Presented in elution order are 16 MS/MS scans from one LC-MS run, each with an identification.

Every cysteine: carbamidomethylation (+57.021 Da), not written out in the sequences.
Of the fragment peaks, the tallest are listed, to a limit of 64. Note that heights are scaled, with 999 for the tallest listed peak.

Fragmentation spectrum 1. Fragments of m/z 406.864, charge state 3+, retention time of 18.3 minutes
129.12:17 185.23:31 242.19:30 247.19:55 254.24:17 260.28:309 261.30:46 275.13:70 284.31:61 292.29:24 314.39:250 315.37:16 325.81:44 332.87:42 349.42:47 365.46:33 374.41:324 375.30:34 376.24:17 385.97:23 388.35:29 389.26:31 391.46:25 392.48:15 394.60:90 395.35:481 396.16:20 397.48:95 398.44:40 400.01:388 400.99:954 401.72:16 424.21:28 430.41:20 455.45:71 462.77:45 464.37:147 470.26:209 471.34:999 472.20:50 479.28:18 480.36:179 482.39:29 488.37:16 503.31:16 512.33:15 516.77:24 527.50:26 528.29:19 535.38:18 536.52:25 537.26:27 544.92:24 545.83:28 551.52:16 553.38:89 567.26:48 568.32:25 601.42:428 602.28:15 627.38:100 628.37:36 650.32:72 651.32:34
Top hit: QYETNAHDLK (confidence 99%)
Marked peaks:
- b8-H2O(2+), 471.34
- precursor-H2O(3+), 400.99
- y7(2+), 400.01
- y2, 260.28
- b8(2+), 480.36
- y8(2+), 464.37
- y9(2+), 545.83

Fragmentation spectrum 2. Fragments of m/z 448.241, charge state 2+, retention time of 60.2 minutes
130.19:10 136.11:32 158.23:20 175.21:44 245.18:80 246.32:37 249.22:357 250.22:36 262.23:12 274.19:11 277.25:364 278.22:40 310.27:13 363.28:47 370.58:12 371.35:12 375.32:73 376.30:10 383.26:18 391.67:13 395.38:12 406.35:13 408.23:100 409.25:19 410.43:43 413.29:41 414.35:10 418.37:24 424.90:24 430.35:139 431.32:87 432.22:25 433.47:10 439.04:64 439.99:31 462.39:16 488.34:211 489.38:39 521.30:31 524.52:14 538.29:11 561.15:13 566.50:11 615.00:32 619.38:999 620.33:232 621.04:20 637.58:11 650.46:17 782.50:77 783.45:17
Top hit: IYMIEAR (confidence 99%)
Marked peaks:
- y5, 619.38
- b2, 277.25
- a2, 249.22
- y5 13C, 620.33
- y4, 488.34
- b3, 408.23
- y6, 782.50
- y3, 375.32
- y1, 175.21
- y4 13C, 489.38
- immonium Y, 136.11
- b4, 521.30
- b3 13C, 409.25
- y6 13C, 783.45
- y3 13C, 376.30

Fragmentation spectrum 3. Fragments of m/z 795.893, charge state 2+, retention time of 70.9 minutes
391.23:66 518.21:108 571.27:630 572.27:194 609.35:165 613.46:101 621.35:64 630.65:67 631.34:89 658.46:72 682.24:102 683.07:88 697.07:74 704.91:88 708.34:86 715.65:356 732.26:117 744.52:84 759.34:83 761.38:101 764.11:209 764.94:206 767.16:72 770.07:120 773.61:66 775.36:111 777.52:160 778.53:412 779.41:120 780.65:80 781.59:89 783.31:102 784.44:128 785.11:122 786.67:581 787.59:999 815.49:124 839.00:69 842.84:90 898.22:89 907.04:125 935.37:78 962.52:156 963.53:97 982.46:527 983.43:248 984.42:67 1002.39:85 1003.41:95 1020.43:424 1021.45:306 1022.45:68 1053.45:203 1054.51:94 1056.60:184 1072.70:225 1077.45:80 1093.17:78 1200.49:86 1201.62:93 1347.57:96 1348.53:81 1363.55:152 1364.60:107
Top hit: VQYFAPQSVPDDPK (confidence 90%)
Marked peaks:
- y5, 571.27
- precursor-H2O(2+), 786.67
- y9, 982.46
- b9, 1020.43
- b9 13C, 1021.45
- y9 13C, 983.43
- y10, 1053.45
- y5 13C, 572.27
- b5, 609.35
- y12, 1363.55
- y12 13C, 1364.60
- y12(2+), 682.24
- b12, 1347.57
- b9-NH3, 1003.41
- y10 13C, 1054.51
- y11, 1200.49
- b9-H2O, 1002.39
- b12 13C, 1348.53
- b3, 391.23

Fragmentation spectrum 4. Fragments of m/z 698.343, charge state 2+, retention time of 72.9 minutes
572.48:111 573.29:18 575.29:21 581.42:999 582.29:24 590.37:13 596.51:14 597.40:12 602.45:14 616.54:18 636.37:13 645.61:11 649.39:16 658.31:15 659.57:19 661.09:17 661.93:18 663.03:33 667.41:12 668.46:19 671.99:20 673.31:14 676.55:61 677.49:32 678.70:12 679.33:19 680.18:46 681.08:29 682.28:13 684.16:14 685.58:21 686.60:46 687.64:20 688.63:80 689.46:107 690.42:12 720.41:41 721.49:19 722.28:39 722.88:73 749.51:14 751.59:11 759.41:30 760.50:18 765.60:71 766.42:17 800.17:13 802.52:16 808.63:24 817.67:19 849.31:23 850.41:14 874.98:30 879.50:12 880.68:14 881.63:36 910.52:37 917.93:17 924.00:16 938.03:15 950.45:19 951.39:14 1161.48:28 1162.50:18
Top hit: YAPNTEPFSIEK (confidence 90%)
Marked peaks:
- y10(2+), 581.42
- y10-H2O(2+), 572.48
- precursor-H2O(2+), 689.46
- y6, 720.41
- y10, 1161.48
- y7, 849.31
- y6 13C, 721.49
- y10 13C, 1162.50
- y7 13C, 850.41

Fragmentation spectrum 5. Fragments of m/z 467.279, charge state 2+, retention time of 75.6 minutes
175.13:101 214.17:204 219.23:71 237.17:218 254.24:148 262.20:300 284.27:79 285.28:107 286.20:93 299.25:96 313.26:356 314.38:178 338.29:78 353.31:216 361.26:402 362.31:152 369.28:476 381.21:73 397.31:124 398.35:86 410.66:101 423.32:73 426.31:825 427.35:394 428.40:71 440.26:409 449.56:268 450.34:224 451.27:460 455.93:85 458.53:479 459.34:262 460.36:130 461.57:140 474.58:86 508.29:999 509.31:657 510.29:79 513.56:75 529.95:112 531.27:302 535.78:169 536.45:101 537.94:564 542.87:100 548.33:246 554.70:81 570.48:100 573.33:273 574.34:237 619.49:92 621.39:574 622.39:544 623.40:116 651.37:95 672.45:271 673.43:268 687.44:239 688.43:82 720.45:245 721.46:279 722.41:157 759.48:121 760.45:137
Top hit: GGVVLFVSR (confidence 99%)
Marked peaks:
- y4, 508.29
- b5, 426.31
- y5, 621.39
- precursor-H2O(2+), 458.53
- y3, 361.26
- b4, 313.26
- y2, 262.20
- b6, 573.33
- b7, 672.45
- y6, 720.45
- b3, 214.17
- b8, 759.48
- y1, 175.13

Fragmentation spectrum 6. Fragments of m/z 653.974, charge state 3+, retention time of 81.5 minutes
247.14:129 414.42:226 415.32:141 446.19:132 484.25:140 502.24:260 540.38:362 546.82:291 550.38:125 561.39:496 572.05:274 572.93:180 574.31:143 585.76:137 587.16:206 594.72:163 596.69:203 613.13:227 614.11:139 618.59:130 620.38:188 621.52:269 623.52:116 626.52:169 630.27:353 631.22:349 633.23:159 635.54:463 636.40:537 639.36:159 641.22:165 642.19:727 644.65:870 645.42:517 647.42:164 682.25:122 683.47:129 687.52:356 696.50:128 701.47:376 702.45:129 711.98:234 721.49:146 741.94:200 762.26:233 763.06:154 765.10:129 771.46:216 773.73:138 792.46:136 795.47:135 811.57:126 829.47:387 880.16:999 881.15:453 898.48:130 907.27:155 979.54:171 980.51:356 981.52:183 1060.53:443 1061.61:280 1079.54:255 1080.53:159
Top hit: ESAMTEPAWQGAGTEPGLK (confidence 90%)
Marked peaks:
- y6, 644.65
- y9, 829.47
- y7, 701.47
- b12(2+), 630.27
- b9(2+) or b5-H2O, 502.24
- y4, 414.42
- y15(2+), 771.46
- b15-H2O(2+), 765.10
- y7 13C, 702.45
- y7-H2O, 683.47

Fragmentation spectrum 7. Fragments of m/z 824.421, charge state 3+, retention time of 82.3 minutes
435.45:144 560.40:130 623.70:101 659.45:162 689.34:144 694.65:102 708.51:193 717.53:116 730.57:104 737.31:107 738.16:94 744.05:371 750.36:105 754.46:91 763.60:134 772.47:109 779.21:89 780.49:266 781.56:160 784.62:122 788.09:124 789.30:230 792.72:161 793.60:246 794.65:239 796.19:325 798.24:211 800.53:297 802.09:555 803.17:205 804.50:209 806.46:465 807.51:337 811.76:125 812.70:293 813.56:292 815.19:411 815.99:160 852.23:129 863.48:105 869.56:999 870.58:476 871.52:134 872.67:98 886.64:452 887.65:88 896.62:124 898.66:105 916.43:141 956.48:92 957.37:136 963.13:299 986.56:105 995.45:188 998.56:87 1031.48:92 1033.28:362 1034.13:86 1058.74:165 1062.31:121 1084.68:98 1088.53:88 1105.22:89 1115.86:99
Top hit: NKLPNESIVNYDSQPIVNAAER (confidence 90%)
Marked peaks:
- y8, 869.56
- b14(2+), 802.09
- y8 13C, 870.58
- y19(2+), 1058.74
- y6, 659.45
- y5, 560.40
- b8, 896.62
- y7, 772.47
- b12(2+), 694.65
- y10 or b20(2+), 1084.68
- b17(2+), 956.48
- y7-H2O, 754.46

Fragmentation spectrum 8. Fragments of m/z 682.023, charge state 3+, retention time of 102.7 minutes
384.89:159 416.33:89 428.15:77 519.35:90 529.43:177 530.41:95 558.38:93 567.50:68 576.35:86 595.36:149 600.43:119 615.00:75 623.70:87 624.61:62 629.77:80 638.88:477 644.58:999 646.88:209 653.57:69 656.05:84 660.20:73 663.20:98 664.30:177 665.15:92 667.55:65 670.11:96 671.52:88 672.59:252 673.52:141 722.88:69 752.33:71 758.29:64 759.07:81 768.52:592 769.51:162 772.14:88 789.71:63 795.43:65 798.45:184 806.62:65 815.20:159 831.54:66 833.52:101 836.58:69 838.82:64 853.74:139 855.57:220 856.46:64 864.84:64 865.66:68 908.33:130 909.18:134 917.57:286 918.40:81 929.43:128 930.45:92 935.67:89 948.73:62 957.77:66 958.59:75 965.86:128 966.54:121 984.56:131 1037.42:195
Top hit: ALKEAADVMMESPAAIQLR (confidence 99%)
Marked peaks:
- y7, 768.52
- b12(2+), 638.88
- y8, 855.57
- b8, 798.45
- y4, 529.43
- y7 13C, 769.51
- b16(2+), 815.20
- y7(2+), 384.89
- b11(2+), 595.36
- y9, 984.56
- b9, 929.43
- y5, 600.43
- y10(2+), 558.38
- y3, 416.33
- b18(2+), 935.67
- y6, 671.52
- b14(2+), 722.88
- y8 13C, 856.46

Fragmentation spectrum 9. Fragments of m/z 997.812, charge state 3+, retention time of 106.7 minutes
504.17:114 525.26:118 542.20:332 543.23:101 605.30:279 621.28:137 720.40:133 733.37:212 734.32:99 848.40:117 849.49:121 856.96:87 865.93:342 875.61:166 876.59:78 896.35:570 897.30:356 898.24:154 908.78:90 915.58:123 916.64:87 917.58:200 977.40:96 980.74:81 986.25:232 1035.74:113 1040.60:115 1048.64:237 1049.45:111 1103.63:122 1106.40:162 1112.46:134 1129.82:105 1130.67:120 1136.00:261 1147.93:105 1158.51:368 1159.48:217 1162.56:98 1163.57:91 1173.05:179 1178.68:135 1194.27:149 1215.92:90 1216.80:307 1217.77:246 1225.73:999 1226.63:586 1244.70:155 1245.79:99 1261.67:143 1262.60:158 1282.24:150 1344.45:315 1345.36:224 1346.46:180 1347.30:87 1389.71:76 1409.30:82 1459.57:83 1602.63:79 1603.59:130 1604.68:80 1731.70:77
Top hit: WNKIPFGGYVVQGSNGEYVYQTAEER (confidence 99%)
Marked peaks:
- y22(2+), 1225.73
- y7, 896.35
- y9, 1158.51
- y7 13C, 897.30
- y15(2+), 865.93
- b4, 542.20
- y11, 1344.45
- y22-H2O(2+), 1216.80
- y5, 605.30
- b19(2+), 1048.64
- y11 13C, 1345.36
- y9 13C, 1159.48
- y6, 733.37
- b17(2+), 917.58
- b22(2+) or b11-NH3, 1244.70
- y23(2+), 1282.24
- b21(2+), 1194.27
- b11, 1261.67
- b5-H2O, 621.28
- y16(2+), 915.58
- y20(2+), 1103.63
- b4-NH3, 525.26
- y4, 504.17
- b4 13C, 543.23
- y6 13C, 734.32
- b10, 1162.56
- y8-H2O, 977.40
- b10 13C, 1163.57
- y15-H2O(2+), 856.96
- b25(2+), 1409.30
- y14, 1602.63
- b12, 1389.71

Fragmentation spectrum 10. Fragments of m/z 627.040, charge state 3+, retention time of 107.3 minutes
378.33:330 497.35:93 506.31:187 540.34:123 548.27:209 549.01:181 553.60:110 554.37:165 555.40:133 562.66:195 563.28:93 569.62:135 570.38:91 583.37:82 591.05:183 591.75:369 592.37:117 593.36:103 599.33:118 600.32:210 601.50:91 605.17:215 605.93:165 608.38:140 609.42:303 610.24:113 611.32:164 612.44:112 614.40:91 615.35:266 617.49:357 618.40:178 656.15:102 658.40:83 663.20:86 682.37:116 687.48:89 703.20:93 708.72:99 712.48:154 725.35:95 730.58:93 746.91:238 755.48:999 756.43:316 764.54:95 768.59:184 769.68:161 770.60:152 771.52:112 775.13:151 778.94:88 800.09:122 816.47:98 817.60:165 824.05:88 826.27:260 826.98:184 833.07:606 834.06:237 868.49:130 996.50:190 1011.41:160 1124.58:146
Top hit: VKPMLINSQLPIEVLGK (confidence 99%)
Marked peaks:
- y7, 755.48
- y7(2+), 378.33
- y7 13C, 756.43
- y9, 996.50
- b9(2+), 506.31
- b11(2+), 611.32
- y13(2+), 712.48
- b10, 1124.58
- y8, 868.49
- y11(2+), 599.33
- b6, 682.37
- y12(2+), 656.15
- y6, 658.40

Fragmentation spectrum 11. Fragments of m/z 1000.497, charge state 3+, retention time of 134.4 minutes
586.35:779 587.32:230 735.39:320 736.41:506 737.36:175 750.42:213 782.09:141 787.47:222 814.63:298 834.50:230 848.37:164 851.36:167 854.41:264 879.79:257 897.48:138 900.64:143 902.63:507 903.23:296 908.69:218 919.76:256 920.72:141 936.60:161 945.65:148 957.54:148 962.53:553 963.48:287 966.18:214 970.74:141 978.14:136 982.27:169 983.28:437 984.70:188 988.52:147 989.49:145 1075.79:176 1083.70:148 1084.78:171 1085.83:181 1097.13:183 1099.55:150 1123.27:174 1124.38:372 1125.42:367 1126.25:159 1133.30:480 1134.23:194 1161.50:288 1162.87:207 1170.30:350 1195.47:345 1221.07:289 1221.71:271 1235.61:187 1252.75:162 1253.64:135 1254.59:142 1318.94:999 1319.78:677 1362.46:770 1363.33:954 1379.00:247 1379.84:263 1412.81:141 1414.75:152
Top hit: LYSPVTFTVFHYPEQDIQVGGYDVPK (confidence 90%)
Marked peaks:
- y23(2+), 1318.94
- y24(2+), 1362.46
- y9, 962.53
- b19(2+), 1133.30
- y20(2+), 1170.30
- y7, 735.39
- y21(2+), 1221.07
- y9 13C, 963.48
- y15(2+), 854.41
- b24(2+), 1379.00
- y8, 834.50
- y24(3+), 908.69
- y10, 1075.79
- b18(2+), 1083.70

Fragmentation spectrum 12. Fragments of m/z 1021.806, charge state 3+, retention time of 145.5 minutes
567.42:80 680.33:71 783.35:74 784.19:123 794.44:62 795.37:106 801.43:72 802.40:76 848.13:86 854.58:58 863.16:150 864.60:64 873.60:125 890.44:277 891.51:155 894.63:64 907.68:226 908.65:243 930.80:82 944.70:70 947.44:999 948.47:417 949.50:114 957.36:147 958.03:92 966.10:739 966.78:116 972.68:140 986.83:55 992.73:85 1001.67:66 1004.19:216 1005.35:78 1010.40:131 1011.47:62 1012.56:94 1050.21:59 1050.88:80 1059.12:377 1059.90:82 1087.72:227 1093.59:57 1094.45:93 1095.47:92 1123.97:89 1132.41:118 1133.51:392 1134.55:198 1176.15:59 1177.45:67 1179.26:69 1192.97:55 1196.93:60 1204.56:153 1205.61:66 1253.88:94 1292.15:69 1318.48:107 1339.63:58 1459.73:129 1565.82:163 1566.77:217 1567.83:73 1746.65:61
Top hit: VSEIENEFNNYDQYNAWGPIYQEIK (confidence 99%)
Marked peaks:
- y8, 947.44
- b16(2+), 966.10
- y8 13C, 948.47
- y9, 1133.51
- b17(2+), 1059.12
- y7, 890.44
- b18(2+), 1087.72
- y9 13C, 1134.55
- y7 13C, 891.51
- y10, 1204.56
- y14(2+), 863.16
- b16-H2O(2+) or b16-NH3(2+), 957.36
- b14(2+), 873.60
- b7-NH3, 784.19
- y18(2+), 1132.41
- y21(2+) or y11, 1318.48
- y20(2+), 1253.88
- b15(2+), 930.80
- y9(2+), 567.42
- b7, 801.43
- y5, 680.33
- y10 13C, 1205.61
- y16(2+), 1001.67
- b11, 1339.63
- b20(2+), 1192.97

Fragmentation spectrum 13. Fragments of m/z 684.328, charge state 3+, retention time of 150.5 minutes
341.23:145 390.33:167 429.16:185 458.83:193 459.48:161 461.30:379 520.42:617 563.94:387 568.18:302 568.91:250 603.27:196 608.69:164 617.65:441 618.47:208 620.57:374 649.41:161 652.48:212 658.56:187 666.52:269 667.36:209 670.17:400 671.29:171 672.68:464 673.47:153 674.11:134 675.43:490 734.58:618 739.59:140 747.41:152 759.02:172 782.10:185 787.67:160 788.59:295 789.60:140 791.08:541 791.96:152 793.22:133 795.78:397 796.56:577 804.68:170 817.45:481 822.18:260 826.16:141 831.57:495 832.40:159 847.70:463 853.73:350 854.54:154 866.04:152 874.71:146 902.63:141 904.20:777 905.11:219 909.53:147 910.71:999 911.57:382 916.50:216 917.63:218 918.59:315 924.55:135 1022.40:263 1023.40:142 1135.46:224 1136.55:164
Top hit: QFTEQLCDIVENLAQDK (confidence 90%)
Marked peaks:
- b14(2+), 831.57
- y7, 817.45
- b10(2+), 617.65
- b13(2+), 795.78
- y4, 461.30
- b9(2+), 568.18
- b8, 1022.40
- b9, 1135.46
- y8, 916.50
- y8(2+), 458.83
- y3, 390.33
- b9 13C, 1136.55
- b6, 747.41
- b8 13C, 1023.40
- b12(2+), 739.59

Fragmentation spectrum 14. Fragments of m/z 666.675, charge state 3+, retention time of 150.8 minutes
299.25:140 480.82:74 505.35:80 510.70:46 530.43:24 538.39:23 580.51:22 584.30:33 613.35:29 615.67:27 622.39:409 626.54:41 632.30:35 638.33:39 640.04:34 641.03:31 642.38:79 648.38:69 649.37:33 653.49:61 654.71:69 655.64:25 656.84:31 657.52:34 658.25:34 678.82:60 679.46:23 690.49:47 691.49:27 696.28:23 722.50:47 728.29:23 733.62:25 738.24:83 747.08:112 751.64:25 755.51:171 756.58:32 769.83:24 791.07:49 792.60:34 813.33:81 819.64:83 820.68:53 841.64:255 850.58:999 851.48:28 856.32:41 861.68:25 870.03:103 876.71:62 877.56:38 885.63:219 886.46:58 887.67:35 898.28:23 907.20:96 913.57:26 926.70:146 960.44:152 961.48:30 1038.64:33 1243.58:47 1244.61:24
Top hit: NAIPVFLPSVFCDDYLK (confidence 99%)
Marked peaks:
- y14(2+), 850.58
- y10(2+), 622.39
- y14-H2O(2+), 841.64
- b7, 755.51
- y7, 960.44
- b16(2+), 926.70
- b3, 299.25
- b15(2+), 870.03
- y15(2+), 907.20
- y6, 813.33
- b6, 642.38
- y5, 653.49
- y11(2+), 678.82
- y10, 1243.58
- b10, 1038.64
- b7 13C, 756.58
- y7 13C, 961.48
- y8(2+), 530.43
- y10 13C, 1244.61
- y4, 538.39

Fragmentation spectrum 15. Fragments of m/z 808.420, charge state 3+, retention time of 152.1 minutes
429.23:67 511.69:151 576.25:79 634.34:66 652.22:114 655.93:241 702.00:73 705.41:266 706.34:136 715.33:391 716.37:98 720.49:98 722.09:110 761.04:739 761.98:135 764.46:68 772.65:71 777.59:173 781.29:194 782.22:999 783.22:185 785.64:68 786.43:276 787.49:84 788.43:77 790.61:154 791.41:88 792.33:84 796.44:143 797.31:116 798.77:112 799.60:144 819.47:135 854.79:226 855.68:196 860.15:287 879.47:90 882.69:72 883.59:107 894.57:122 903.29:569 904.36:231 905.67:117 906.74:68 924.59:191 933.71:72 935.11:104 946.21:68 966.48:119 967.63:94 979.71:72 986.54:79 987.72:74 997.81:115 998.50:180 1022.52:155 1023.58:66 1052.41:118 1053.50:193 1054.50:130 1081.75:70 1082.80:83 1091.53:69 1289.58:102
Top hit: [Acetyl]-AEGEFEVVPIPQVSLAPDQLSR (confidence 90%)
Marked peaks:
- y14(2+), 761.04
- b8 or b17(2+), 903.29
- y6, 715.33
- y16(2+), 860.15
- y7, 786.43
- b6, 705.41
- y12(2+), 655.93
- b16(2+), 854.79
- y17(2+), 924.59
- y18(2+), 998.50
- b6 13C, 706.34
- b15(2+), 819.47
- b17-H2O(2+), 894.57
- y6 13C, 716.37
- y7 13C, 787.49
- b5, 576.25
- y9, 986.54
- b20(2+), 1081.75
- y20(2+), 1091.53
- b4, 429.23

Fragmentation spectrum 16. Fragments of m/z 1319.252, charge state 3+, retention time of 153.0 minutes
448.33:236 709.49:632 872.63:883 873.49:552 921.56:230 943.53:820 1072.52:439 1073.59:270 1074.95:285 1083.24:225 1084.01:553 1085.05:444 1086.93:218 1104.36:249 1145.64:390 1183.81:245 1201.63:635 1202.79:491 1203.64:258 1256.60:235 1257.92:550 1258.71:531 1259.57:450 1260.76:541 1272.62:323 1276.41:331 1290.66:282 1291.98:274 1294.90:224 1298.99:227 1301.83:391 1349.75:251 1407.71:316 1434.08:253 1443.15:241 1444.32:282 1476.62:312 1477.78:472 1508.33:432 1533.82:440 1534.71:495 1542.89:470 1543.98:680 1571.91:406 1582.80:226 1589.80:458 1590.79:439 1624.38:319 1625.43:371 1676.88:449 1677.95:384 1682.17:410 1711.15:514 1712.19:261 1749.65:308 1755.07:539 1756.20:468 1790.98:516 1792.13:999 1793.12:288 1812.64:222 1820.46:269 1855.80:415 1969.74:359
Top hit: DMAAFNERPIIFALSNPTSMSECSAEEAYNFSEAR (confidence 90%)
Marked peaks:
- b16, 1790.98
- y30(2+), 1711.15
- y13 13C, 1534.71
- b15, 1676.88
- y13, 1533.82
- b33(2+) or y33(2+), 1855.80
- b14-H2O, 1571.91
- b10, 1145.64
- b15 13C, 1677.95
- y23(2+), 1276.41
- y15, 1749.65
- b23(2+), 1291.98
- y24(2+), 1349.75
- b20(2+), 1104.36
- y19(2+), 1083.24

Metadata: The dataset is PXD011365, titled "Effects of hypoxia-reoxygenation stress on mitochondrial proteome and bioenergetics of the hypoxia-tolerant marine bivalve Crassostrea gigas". Species: Magallana gigas. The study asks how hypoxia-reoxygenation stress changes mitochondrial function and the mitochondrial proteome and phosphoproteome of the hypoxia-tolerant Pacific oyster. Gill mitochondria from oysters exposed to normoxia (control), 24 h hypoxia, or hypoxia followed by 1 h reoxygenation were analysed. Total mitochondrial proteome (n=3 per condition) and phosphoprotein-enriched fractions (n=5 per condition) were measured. Recorded for this sample: material: gill mitochondria; extract: phosphoprotein-enriched mitochondrial proteins. Protease: trypsin. The method of fragmentation was CID. The fragment scans are low resolution (about ±0.5 m/z).